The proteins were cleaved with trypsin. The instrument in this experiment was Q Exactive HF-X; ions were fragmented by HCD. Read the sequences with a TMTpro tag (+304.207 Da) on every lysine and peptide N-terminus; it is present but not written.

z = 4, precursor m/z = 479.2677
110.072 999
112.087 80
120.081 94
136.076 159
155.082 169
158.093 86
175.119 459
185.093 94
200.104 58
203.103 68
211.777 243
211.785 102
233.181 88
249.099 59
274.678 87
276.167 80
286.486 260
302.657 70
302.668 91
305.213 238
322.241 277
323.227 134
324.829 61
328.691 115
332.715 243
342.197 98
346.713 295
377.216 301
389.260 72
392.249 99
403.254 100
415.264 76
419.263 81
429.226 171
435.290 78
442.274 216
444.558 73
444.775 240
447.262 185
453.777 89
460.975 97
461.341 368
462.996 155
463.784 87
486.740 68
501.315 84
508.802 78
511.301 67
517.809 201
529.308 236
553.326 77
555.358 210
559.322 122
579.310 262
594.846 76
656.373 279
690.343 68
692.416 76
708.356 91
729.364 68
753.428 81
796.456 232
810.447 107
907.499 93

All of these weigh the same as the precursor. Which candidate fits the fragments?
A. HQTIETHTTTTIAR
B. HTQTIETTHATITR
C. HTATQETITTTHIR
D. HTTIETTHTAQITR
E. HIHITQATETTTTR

E.

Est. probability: 0.99
Fragment annotation: 175.12 y1, 276.17 y2, 377.22 y3, 579.31 y5, 708.36 y6, 442.27 b1, 555.36 b2, 692.42 b3, 346.71 b3 2+, 403.25 b4 2+, 453.78 b5 2+, 517.81 b6 2+, 553.33 b7 2+, 158.09 y1-NH3, 690.34 y6-H2O, 444.78 b5-H2O 2+, 508.80 b6-H2O 2+, 594.85 b8-H2O 2+, 185.09 internal TT-H2O, 200.10 internal QA, 203.10 internal TT, 110.07 imm(H), 112.09 imm(R-NH3), 305.21 tag ion